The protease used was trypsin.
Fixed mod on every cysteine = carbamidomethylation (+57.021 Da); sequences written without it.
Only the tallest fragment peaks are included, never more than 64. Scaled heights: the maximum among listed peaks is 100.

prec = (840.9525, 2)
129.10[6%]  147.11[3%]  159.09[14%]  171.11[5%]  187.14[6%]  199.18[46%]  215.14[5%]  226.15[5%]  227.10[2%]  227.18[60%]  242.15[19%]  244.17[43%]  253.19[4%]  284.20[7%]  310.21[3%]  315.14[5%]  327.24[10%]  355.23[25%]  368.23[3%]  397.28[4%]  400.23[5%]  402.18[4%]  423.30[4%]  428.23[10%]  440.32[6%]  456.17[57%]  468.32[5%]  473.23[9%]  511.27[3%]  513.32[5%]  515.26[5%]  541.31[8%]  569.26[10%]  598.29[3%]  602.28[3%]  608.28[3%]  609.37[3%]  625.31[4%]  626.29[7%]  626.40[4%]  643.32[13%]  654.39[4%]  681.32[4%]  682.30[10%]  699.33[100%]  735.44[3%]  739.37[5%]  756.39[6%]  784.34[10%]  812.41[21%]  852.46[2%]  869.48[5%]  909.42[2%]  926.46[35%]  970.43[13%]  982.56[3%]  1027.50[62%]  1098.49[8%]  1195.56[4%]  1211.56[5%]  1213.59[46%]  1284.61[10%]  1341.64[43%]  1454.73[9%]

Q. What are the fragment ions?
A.
  699.33 y6
  1027.50 y9
  227.18 b2
  456.17 int(PEND)
  1213.59 y10
  199.18 a2
  244.17 y2
  1341.64 y12
  926.46 y8
  355.23 int(LIGA)
  812.41 y7
  242.15 int(IGA)
  159.09 immonium W
  428.23 int(IGAW)
  1284.61 y11
  682.30 y6-NH3
  1454.73 y13
  473.23 y4
  284.20 int(LIG)
  129.10 y1-H2O
  440.32 a5
  468.32 b5
  226.15 y2-H2O
  171.11 int(IG)
  515.26 int(WTNL)
  869.48 b8
  315.14 int(GAW)
  654.39 b6
  397.28 b4
  681.32 y6-H2O
  1195.56 y10-H2O
  402.18 int(WTN)
  982.56 b9
  598.29 y10-H2O(2+)
  147.11 y1
  602.28 y5
  227.10 int(PE)
  909.42 y8-NH3
  852.46 b8-NH3

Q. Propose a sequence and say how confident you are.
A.
* LLIGAWTNLPENDPK, 99%